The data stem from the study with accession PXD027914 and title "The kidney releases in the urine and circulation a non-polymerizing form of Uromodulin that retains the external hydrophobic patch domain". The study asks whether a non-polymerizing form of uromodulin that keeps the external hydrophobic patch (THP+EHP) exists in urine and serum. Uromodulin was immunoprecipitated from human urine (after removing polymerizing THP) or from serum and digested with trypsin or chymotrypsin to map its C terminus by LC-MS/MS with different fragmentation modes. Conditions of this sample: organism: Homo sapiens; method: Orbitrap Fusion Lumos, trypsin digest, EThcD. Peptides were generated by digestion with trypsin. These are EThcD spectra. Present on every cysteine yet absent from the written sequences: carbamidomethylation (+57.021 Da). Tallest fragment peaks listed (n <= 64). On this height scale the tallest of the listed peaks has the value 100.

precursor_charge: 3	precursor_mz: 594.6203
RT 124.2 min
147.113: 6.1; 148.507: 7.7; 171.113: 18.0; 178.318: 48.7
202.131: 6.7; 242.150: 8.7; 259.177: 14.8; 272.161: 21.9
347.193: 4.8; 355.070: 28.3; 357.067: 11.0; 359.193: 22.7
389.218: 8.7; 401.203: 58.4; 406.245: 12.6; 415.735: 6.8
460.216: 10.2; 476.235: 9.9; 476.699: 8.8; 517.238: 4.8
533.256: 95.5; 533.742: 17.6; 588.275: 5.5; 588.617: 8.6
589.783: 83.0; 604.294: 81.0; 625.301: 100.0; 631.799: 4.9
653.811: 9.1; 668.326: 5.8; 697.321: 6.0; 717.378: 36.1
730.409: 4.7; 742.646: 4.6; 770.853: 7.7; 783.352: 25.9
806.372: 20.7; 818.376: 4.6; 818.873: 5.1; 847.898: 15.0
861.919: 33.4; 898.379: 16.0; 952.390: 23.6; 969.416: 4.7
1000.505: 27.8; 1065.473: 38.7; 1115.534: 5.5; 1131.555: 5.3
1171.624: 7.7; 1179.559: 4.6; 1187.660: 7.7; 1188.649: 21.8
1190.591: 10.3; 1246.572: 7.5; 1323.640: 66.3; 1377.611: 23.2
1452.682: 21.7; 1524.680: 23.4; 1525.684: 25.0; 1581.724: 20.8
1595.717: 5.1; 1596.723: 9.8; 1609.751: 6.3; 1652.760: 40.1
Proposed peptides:
1. AVAFMMDDALLAGEEAK (prob. 0.99)
Modifications: none | Mass error: +0.8 ppm | Intensity explained: 62% | Measured neutral mass: 1780.839 Da
Explained peaks:
147.113: 6.1 <y1+>; 148.507: 7.7 <?>; 171.113: 18.0 <b2+>; 178.318: 48.7 <?>
202.131: 6.7 <z2+>; 242.150: 8.7 <b3+>; 259.177: 14.8 <c3+>; 272.161: 21.9 <?>
347.193: 4.8 <y3+>; 355.070: 28.3 <?>; 357.067: 11.0 <?>; 359.193: 22.7 <y7++>
389.218: 8.7 <b4+>; 401.203: 58.4 <?>; 406.245: 12.6 <c4+>; 415.735: 6.8 <y8++>
460.216: 10.2 <z4+>; 476.235: 9.9 <y4+>; 476.699: 8.8 <?>; 517.238: 4.8 <z5+>
533.256: 95.5 <y5+>; 533.742: 17.6 <?>; 588.275: 5.5 <z6+>; 588.617: 8.6 <p-H2O+++>
589.783: 83.0 <?>; 604.294: 81.0 <y6+>; 625.301: 100.0 <?>; 631.799: 4.9 <y12++>
653.811: 9.1 <?>; 668.326: 5.8 <c6+>; 697.321: 6.0 <y13++>; 717.378: 36.1 <y7+>
730.409: 4.7 <?>; 742.646: 4.6 <?>; 770.853: 7.7 <y14++>; 783.352: 25.9 <c7+>
806.372: 20.7 <y15++>; 818.376: 4.6 <?>; 818.873: 5.1 <?>; 847.898: 15.0 <z16++>
861.919: 33.4 <?>; 898.379: 16.0 <c8+>; 952.390: 23.6 <b9+>; 969.416: 4.7 <c9+>
1000.505: 27.8 <z10+>; 1065.473: 38.7 <b10+>; 1115.534: 5.5 <z11+>; 1131.555: 5.3 <y11+>
1171.624: 7.7 <?>; 1179.559: 4.6 <?>; 1187.660: 7.7 <?>; 1188.649: 21.8 <?>
1190.591: 10.3 <?>; 1246.572: 7.5 <z12+>; 1323.640: 66.3 <c13+>; 1377.611: 23.2 <z13+>
1452.682: 21.7 <c14+>; 1524.680: 23.4 <z14+>; 1525.684: 25.0 <z14+H+>; 1581.724: 20.8 <c15+>
1595.717: 5.1 <z15+>; 1596.723: 9.8 <z15+H+>; 1609.751: 6.3 <?>; 1652.760: 40.1 <c16+>